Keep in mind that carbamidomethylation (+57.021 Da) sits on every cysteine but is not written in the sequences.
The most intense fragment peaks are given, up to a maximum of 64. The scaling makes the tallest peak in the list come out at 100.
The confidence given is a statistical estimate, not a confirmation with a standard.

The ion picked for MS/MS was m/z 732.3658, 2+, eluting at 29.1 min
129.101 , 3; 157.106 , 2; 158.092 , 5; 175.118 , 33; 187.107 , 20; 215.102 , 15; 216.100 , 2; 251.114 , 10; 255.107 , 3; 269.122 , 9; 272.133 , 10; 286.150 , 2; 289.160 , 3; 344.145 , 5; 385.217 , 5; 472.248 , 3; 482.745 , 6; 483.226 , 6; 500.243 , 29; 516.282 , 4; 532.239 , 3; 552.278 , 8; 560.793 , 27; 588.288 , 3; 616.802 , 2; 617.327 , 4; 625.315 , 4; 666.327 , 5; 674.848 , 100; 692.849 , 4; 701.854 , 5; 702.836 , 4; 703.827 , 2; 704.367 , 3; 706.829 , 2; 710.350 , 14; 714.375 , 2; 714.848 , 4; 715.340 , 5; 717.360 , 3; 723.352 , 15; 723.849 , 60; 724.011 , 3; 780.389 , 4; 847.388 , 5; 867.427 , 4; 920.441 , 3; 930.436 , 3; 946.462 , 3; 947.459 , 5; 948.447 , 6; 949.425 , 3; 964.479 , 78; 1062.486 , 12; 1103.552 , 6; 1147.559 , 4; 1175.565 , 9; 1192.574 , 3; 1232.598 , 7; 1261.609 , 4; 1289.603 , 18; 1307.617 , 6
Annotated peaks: y(1) at 175.12, y(2) at 289.16, y(4) at 516.28, y(5) at 617.33, y(6) at 780.39, y(7) at 867.43, y(8) at 964.48, y(8)(2+) at 482.75, y(9)(2+) at 560.79, y(10)(2+) at 625.32, y(11)(2+) at 674.85, b(2) at 215.10, b(3) at 344.15, b(4) at 500.24, b(7) at 847.39, b(8) at 948.45, b(9) at 1062.49, b(10) at 1175.57, b(10)(2+) at 588.29, b(11) at 1289.60, y(1)-H2O at 157.11, y(1)-NH3 at 158.09, y(2)-NH3 at 272.13, y(3)-NH3 at 385.22, y(8)-H2O at 946.46, y(8)-NH3 at 947.46, y(9)-NH3 at 1103.55, y(9)-NH3(2+) at 552.28, y(10)-NH3 at 1232.60, y(10)-NH3(2+) at 616.80, b(8)-H2O at 930.44, a(2) at 187.11, a(4) at 472.25, a(8) at 920.44, a(11) at 1261.61, precursor-H2O(2+) at 723.35, precursor-NH3(2+) at 723.85, int ER at 286.15
Candidate sequences:
1. DVERPSYTNLNR (very strong)
Formula: C61H98N20O22
Theoretical neutral mass: 1462.7165 Da
Precursor mass error: +0.4 ppm
Matched intensity: 83%
Backbone bonds with an ion: 11 of 11
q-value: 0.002
Residues whose order the peaks leave open: none

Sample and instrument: Material from Caenorhabditis elegans was analysed. Sample conditions: material: embryos; treatment: heat stress (26 °C); extract: GFP-Trap immunoprecipitation. Digested with trypsin. Fragmentation by HCD; spectra measured on Orbitrap Exploris 480.